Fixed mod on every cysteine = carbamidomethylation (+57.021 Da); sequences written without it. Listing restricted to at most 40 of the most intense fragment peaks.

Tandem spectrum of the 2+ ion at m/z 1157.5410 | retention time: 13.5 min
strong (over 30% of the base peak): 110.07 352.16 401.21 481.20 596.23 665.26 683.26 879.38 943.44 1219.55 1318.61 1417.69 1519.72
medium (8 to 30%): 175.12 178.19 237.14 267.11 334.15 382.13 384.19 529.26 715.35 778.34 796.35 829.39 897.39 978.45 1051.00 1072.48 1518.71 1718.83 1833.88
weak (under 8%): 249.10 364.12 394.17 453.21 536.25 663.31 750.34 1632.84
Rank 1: DVHEDSLTVVFENNWQPER (prob. 0.99)
Modified residues: none | Formula: C101H148N28O35 | Calculated mass: 2313.0662 Da | Mass error: +0.5 ppm | Share of listed intensity explained: 91% | Bonds covered: 15 of 18
Annotated peaks:
110.07 imm. H
175.12 y1
249.10 internal-HE-H2O
267.11 internal-HE
334.15 b3-H2O
352.16 b3
364.12 internal-HED-H2O
382.13 internal-HED
384.19 y3-NH3
401.21 y3
453.21 a4
481.20 b4
529.26 y4
596.23 b5
665.26 b6-H2O
683.26 b6
715.35 y5
778.34 b7-H2O
796.35 b7
829.39 y6
879.38 b8-H2O
897.39 b8
943.44 y7
978.45 b9-H2O
1072.48 y8
1219.55 y9
1318.61 y10
1417.69 y11
1518.71 y12
1718.83 y14
1833.88 y15

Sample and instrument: The sample: material: cells. Digestion: trypsin. Spectra were acquired on Orbitrap Fusion Lumos.